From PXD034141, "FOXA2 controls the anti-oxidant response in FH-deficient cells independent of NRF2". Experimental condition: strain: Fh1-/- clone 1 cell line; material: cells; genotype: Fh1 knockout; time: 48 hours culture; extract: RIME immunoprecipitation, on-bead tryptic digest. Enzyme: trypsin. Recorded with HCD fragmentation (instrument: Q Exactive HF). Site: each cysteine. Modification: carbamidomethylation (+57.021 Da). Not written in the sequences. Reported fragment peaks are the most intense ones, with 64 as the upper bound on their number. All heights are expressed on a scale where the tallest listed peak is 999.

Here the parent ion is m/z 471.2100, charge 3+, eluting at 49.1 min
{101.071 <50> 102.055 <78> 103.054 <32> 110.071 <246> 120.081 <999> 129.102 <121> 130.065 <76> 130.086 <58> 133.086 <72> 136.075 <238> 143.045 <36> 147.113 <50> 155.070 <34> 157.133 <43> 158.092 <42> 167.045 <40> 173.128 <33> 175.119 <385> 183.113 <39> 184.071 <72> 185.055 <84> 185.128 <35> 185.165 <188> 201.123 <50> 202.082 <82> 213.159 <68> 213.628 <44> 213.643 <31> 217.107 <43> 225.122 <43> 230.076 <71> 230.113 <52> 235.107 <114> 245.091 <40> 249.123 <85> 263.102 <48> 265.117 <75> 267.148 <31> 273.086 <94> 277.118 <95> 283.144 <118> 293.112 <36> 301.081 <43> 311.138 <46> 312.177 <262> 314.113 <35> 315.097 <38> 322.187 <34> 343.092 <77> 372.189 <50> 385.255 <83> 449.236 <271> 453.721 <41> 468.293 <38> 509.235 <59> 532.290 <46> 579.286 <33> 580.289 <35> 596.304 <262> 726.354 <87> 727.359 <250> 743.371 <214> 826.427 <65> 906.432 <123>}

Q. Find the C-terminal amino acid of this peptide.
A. It is arginine (R).

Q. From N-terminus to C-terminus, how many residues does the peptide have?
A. The peptide has 10 residues.

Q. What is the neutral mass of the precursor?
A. Taking the proton mass 1.00728 off the m/z and then multiplying by 3 gives 1410.608 Da.

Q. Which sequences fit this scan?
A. NDFEYFFHHR
Conf.: 99%

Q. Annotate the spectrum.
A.
imm E: 102.055
imm H: 110.071
imm F: 120.081
imm Y: 136.075
y1-NH3: 158.092
y1: 175.119
a2: 202.082
y3++: 225.122
b2: 230.076
internal DF-CO: 235.107
internal FE-CO: 249.123
internal DF: 263.102
internal EY-CO: 265.117
internal FE: 277.118
internal YF-CO: 283.144
internal EY: 293.112
internal YF: 311.138
y2: 312.177
y5++: 372.189
y3: 449.236
y6++: 453.721
y7-H2O++: 509.235
y4: 596.304
y5: 743.371
y6: 906.432

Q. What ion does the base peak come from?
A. The peak at m/z 120.081 is imm F: the immonium ion of phenylalanine.

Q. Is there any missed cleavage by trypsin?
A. Zero missed sites.

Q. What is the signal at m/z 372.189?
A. Peak at m/z 372.189, assigned y5++: the last 5 residues (FFHHR), charge 2+.